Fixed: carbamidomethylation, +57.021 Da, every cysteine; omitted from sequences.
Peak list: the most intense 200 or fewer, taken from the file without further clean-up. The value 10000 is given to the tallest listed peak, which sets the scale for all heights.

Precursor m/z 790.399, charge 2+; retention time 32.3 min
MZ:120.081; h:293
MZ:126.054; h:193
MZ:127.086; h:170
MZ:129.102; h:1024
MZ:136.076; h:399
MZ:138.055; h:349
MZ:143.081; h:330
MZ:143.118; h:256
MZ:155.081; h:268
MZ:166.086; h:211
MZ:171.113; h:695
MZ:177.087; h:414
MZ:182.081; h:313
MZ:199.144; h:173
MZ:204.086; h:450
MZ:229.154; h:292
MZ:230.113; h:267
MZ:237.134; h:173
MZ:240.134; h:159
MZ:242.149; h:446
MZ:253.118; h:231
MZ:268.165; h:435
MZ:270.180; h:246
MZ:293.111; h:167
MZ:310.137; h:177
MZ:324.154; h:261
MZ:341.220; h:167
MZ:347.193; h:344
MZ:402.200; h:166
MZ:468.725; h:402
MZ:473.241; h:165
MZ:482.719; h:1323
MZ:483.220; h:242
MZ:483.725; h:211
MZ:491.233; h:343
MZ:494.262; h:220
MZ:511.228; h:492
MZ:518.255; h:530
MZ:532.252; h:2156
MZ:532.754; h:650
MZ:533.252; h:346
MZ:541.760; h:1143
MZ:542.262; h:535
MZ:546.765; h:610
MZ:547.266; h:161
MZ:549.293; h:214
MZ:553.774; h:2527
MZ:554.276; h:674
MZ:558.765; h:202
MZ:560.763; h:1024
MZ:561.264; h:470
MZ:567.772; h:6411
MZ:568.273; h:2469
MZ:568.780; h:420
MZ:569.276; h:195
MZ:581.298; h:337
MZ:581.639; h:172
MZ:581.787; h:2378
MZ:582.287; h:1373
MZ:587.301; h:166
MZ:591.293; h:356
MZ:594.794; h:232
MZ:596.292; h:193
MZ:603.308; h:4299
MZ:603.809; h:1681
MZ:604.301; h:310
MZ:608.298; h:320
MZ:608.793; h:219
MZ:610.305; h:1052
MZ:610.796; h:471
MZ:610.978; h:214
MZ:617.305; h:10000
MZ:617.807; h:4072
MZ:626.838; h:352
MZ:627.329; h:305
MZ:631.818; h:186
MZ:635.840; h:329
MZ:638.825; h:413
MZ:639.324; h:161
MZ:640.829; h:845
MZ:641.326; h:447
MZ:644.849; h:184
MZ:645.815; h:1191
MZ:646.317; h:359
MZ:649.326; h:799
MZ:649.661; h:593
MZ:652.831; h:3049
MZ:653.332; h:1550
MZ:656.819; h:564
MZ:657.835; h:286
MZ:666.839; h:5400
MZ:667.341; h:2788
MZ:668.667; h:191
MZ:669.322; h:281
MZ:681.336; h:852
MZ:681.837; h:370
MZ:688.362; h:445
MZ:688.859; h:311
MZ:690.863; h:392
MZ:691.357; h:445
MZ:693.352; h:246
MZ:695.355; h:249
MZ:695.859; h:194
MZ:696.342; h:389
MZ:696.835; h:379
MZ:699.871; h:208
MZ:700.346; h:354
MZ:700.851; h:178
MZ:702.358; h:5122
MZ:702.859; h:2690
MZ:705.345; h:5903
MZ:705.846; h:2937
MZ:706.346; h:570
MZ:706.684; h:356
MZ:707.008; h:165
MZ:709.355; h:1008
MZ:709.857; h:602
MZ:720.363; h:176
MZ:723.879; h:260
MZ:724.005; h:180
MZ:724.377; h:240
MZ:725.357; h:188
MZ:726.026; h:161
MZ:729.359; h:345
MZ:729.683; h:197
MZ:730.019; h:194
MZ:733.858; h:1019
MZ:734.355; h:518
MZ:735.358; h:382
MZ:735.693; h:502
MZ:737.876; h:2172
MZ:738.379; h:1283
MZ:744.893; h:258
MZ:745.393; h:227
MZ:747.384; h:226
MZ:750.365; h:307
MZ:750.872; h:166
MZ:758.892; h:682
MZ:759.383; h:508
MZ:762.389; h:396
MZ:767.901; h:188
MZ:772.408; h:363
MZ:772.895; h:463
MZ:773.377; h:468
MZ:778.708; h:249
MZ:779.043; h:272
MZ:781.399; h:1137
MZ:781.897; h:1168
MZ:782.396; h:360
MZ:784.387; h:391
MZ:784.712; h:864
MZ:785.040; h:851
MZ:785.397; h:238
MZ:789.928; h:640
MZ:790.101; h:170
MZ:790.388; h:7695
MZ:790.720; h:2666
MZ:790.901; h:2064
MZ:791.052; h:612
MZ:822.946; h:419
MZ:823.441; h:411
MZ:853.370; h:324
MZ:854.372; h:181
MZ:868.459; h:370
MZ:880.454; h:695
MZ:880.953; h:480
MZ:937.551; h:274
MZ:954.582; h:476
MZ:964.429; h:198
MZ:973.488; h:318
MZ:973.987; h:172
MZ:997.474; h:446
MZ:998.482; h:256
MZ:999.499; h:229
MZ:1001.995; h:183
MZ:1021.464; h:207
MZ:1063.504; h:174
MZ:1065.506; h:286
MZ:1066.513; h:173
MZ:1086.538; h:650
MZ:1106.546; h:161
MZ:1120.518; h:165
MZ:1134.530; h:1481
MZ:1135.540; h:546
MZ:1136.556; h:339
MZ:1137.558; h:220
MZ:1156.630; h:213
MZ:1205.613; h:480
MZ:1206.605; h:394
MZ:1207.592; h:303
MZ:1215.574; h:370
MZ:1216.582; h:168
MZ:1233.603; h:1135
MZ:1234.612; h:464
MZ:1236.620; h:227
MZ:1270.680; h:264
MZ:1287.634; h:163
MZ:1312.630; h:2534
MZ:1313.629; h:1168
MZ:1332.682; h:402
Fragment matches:
- 177.087: y2+ +AS
- 347.193: y4+ +VA
- 868.459: y8+
- 999.499: y9+ +M
- 1086.538: y10+ +S
- 1215.574: y11+ +E
- 608.298: y11++
- 1312.630: y12+ +P
- 656.819: y12++
- 705.345: y13++ +P
- 733.858: y14++ +G
- 171.113: b2+ +LG
- 268.165: b3+ +P
- 494.262: b5+ +PE
- 581.298: b6+ +S
- 997.474: b9+ +MRE
- 1134.530: b10+ +H
- 567.772: b10++
- 1233.603: b11+ +V
- 617.305: b11++
- 1332.682: b12+ +V
- 666.839: b12++
- 702.358: b13++ +A
- 737.876: b14++ +A
- 230.113: y3-H2O+
- 696.342: y13-H2O++
- 696.835: y13-NH3++
- 558.765: b10-H2O++
- 657.835: b12-H2O++
- 693.352: b13-H2O++
- 729.359: b14-NH3++
- 143.118: a2+
- 1106.546: a10+
- 1205.613: a11+
- 781.399: p-H2O++
- 127.086: internal GP-CO
- 143.081: internal AA
- 155.081: internal GP
- 199.144: internal VV
- 237.134: internal HV
- 242.149: internal VAA
- 270.180: internal VVA
- 324.154: internal PPE
- 341.220: internal VVAA
- 568.273: b10++ isotope
- 617.807: b11++ isotope
- 667.341: b12++ isotope
- 702.859: b13++ isotope
- 705.846: y13++ isotope
- 706.346: y13++ 2nd isotope
- 734.355: y14++ isotope
- 738.379: b14++ isotope
- 781.897: p-H2O++ isotope
- 782.396: p-H2O++ 2nd isotope
- 998.482: b9+ isotope
- 1135.540: b10+ isotope
- 1216.582: y11+ isotope
- 1234.612: b11+ isotope
- 1313.629: y12+ isotope
Shortlist: {"LGPPESMREHVVAAS": "99%"}
Elemental formula: C67H110N20O22S; Bonds covered: 13 of 14; Precursor neutral mass: 1578.783 Da; Residues the ladder does not order: R8-E9

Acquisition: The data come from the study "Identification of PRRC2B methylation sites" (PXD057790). Sample source (organism): Homo sapiens. Sample details: strain: HEK 293T; extract: chymotrypsin digest. The protease here was chymotrypsin. Mass spectrometer Q Exactive, fragmentation HCD.